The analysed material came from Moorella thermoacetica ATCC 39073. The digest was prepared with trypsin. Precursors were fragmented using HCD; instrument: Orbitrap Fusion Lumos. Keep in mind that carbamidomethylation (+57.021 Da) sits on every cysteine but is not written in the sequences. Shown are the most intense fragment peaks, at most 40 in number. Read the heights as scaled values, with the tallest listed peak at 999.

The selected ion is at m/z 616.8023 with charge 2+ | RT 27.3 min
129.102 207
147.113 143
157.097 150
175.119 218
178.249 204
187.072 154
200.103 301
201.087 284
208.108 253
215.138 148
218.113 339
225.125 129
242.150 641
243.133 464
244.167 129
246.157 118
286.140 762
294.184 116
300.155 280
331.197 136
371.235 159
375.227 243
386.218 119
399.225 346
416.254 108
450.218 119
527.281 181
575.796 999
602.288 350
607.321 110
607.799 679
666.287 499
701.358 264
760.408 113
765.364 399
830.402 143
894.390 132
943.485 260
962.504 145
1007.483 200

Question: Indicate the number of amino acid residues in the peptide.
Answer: 11 residues.

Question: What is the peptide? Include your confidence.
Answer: {"QPLEVTDM[Oxidation]AGR": 0.99}

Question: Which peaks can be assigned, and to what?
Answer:
175.119 → y1
208.108 → b2-H2O
386.218 → y4-CH4SO
450.218 → y4
602.288 → y6-CH4SO
607.799 → precursor-H2O²⁺
666.287 → y6
701.358 → y7-CH4SO
765.364 → y7
830.402 → y8-CH4SO
894.390 → y8
943.485 → y9-CH4SO
1007.483 → y9

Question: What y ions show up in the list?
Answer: y1, y4, y6, y7, y8 and y9.